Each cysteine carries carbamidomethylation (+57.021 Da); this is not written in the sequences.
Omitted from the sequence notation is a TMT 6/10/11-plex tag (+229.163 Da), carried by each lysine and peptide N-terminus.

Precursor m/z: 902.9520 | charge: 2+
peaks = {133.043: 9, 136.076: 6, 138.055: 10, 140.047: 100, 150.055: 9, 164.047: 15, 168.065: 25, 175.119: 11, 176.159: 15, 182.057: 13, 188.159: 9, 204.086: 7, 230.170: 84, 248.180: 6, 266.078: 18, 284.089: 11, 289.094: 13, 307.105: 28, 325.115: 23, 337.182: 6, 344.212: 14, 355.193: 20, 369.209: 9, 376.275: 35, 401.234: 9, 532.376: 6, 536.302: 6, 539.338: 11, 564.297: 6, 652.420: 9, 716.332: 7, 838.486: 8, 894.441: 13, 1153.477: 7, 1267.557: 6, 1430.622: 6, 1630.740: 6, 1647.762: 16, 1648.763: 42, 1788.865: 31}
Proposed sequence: NGYCNEGELYK
ID confidence: secure
Also possible: none found
Modifications: only the fixed ones
Mass error: +1.5 ppm
Bond coverage: 7 of 10
Protein: Nematocyst expressed protein 4 (v1g239676, A7RNZ0)
Protein positions: 170-180
Observed mass: 1803.889 Da
Assignments:
ion	m/z
whole tag	230.170
y1	376.275
b1	344.212
precursor-NH3++	894.441
y2	539.338
b2	401.234
immonium C(cam)	133.043
y3	652.420
y5	838.486
b8	1153.477
immonium Y	136.076
a3	536.302
b3	564.297

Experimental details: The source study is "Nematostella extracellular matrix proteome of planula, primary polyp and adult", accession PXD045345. Organism: Nematostella vectensis. Sample conditions: material: decellularized mesoglea (extracellular matrix). Digestion enzyme: trypsin. MS/MS acquired on Q Exactive.